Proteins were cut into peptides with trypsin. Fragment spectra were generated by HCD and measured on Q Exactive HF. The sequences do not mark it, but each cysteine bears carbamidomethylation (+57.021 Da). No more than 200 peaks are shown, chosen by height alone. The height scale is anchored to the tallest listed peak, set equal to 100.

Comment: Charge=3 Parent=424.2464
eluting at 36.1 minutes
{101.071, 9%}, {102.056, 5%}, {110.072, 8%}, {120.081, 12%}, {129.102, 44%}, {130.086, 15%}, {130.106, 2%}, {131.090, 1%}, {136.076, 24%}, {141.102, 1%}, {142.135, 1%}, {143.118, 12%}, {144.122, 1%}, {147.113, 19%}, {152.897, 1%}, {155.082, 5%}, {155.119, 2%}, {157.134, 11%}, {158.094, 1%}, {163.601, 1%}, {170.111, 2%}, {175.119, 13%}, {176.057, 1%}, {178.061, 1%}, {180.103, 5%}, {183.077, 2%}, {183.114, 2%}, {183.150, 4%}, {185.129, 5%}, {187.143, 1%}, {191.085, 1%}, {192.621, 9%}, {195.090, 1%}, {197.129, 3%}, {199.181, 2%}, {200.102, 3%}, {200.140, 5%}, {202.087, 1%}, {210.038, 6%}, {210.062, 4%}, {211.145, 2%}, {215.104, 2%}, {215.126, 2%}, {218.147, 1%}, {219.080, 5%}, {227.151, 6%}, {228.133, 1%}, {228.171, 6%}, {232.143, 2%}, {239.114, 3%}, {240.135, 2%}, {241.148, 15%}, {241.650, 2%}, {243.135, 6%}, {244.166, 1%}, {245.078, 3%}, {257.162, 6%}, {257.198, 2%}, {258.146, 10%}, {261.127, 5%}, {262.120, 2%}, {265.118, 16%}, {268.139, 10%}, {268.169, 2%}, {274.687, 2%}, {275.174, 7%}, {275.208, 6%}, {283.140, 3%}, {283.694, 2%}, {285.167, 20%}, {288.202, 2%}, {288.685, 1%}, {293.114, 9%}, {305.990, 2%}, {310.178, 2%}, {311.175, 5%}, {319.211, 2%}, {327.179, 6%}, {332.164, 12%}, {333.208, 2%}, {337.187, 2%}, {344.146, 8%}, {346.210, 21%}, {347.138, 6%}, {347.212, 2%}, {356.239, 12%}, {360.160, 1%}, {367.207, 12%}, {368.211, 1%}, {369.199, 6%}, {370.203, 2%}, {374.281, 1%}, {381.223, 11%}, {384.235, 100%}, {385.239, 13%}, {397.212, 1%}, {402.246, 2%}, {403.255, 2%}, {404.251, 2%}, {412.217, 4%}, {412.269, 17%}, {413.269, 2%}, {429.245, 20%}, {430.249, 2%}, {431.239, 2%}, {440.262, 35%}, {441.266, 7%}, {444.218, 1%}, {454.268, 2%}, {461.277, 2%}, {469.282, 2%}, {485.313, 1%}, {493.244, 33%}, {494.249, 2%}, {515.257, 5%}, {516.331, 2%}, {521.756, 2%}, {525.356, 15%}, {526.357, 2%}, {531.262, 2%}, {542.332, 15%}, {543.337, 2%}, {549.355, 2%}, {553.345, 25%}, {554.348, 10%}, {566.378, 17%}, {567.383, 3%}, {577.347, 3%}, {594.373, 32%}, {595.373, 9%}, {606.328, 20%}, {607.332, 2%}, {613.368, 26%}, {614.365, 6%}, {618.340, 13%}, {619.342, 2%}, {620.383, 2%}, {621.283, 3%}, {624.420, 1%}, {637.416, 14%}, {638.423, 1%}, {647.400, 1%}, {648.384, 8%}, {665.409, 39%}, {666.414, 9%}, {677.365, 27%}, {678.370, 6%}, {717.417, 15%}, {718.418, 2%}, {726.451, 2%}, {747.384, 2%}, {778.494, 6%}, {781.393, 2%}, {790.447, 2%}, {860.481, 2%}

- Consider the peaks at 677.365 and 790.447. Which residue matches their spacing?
  For a gap of 113.082, the match is leucine or isoleucine (L/I), with residue mass 113.084.

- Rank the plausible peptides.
  QRVPLAIM[+15.9949]AQK
Reliability: 99%

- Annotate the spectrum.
  101.071 [a_1]; 129.102 [y_1-H2O]; 130.086 [y_1-NH3]; 130.106 [y_1-H2O isotope]; 131.090 [y_1-NH3 isotope]; 147.113 [y_1]; 157.134 [internal LA-CO]; 183.150 [internal PL-CO]; 185.129 [internal LA]; 191.085 [internal M[+15.9949]A-CO]; 192.621 [b_3 2+]; 197.129 [internal VP]; 200.102 [internal AQ]; 211.145 [internal PL]; 219.080 [internal M[+15.9949]A]; 232.143 [b_4-H2O 2+]; 241.148 [b_4 2+]; 241.650 [b_4 2+ isotope]; 257.162 [y_2-H2O]; 258.146 [y_2-NH3]; 261.127 [internal IM[+15.9949]]; 268.139 [b_2-NH3]; 275.174 [y_2]; 285.167 [b_2]; 288.685 [b_5-H2O 2+]; 332.164 [internal AIM[+15.9949]]; 333.208 [b_6 2+]; 346.210 [y_3]; 347.138 [internal M[+15.9949]AQ]; 347.212 [y_3 isotope]; 356.239 [a_3]; 367.207 [b_3-NH3]; 368.211 [b_3-NH3 isotope]; 384.235 [b_3]; 385.239 [b_3 isotope]; 429.245 [y_4-CH4SO]; 430.249 [y_4-CH4SO isotope]; 493.244 [y_4]; 494.249 [y_4 isotope]; 542.332 [y_5-CH4SO]; 543.337 [y_5-CH4SO isotope]; 566.378 [a_5]; 567.383 [a_5 isotope]; 577.347 [b_5-NH3]; 594.373 [b_5]; 595.373 [b_5 isotope]; 606.328 [y_5]; 607.332 [y_5 isotope]; 613.368 [y_6-CH4SO]; 637.416 [a_6]; 638.423 [a_6 isotope]; 647.400 [b_6-H2O]; 648.384 [b_6-NH3]; 665.409 [b_6]; 666.414 [b_6 isotope]; 677.365 [y_6]; 678.370 [y_6 isotope]; 726.451 [y_7-CH4SO]; 778.494 [b_7]; 790.447 [y_7]

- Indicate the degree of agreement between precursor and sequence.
  The calculated m/z comes out at 424.2482, for an error of -4.2 ppm.

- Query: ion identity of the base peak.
  That peak, m/z 384.235, is b_3: the first 3 residues (QRV), charge 1+.

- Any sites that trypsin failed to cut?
  Cleavage was missed after R2, for a total of 1.

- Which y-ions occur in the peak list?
  y1, y2, y3, y4, y5, y6 and y7.